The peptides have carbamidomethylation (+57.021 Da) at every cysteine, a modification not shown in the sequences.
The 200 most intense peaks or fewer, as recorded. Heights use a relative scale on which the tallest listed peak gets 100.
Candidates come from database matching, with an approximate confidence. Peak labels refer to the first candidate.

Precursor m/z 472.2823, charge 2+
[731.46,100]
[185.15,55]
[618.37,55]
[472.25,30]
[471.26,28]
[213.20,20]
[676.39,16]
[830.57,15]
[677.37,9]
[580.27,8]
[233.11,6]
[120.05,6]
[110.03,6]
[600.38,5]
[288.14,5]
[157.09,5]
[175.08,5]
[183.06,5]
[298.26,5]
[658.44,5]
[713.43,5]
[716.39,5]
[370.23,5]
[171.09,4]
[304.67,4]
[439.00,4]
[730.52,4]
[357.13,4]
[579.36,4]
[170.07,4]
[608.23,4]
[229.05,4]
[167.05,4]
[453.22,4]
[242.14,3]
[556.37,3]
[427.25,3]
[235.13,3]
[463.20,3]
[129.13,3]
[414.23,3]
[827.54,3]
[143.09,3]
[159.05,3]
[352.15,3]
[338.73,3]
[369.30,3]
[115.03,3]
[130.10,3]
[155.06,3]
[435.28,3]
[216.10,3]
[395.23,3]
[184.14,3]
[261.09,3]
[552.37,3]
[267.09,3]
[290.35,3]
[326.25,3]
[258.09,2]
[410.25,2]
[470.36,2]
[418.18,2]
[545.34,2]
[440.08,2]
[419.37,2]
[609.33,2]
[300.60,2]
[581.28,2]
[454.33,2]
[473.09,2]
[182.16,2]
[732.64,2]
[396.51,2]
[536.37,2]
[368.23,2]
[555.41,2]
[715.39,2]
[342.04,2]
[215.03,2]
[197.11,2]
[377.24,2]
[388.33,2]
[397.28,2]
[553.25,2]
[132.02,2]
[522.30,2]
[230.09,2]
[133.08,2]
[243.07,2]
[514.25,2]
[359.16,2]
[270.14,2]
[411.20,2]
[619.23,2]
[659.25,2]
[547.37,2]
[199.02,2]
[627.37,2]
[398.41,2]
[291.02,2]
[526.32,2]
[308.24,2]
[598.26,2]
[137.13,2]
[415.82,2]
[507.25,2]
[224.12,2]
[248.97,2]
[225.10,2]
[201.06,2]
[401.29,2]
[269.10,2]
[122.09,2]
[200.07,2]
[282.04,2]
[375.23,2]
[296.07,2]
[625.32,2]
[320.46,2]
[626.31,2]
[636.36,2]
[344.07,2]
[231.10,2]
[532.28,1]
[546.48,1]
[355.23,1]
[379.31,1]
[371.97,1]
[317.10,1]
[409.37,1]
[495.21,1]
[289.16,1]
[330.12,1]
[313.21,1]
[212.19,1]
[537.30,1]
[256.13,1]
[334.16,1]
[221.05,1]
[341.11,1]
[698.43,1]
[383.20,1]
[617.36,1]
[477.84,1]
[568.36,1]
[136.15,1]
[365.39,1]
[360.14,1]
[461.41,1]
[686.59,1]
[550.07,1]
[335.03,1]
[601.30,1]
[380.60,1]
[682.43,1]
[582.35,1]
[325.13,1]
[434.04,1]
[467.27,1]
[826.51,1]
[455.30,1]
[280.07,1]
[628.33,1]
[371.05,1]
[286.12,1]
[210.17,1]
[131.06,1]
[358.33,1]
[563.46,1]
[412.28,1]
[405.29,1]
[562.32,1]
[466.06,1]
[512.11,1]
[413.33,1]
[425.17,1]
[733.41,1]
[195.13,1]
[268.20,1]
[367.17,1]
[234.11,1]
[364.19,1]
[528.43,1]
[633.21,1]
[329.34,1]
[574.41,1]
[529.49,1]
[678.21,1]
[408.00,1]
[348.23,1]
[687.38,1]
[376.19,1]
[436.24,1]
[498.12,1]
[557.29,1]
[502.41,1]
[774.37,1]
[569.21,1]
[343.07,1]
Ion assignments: 242.14 is y2 +GR(+10.01), 370.23 is y3 +Q, 618.37 is y5 +FT, 731.46 is y6 +I, 830.57 is y7 +V, 213.20 is b2 +IV, 326.25 is b3 +I, 600.38 is y5-H2O, 713.43 is y6-H2O, 556.37 is b5-H2O, 298.26 is a3, 185.15 is y1 or a2, 120.05 is imm F, 371.05 is y3 isotope, 557.29 is b5-H2O isotope, 601.30 is y5-H2O isotope, 619.23 is y5 isotope, 732.64 is y6 isotope
Interpretation: IVIFTQGR(+10.01) (very high)
Molecular formula: C37[13C]6H72N8[15N]4O11 | Calculated mass: 942.5526 Da | Error: -2.7 ppm | Explained intensity: 39% | Bonds covered: 5 of 7 | Protein: Adenosine kinase (ADK, P55263) | Residues: 278-285 | Species: Homo sapiens | Stretches of unproven order: F4-T5, G7-R8

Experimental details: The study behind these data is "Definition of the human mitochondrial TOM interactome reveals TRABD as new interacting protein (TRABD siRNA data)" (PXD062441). Species of origin: Homo sapiens. Digestion enzyme: trypsin. The measurements used Orbitrap Ascend as the mass spectrometer and HCD for fragmentation. Fragments were measured at unit resolution, so match them within 0.5 m/z.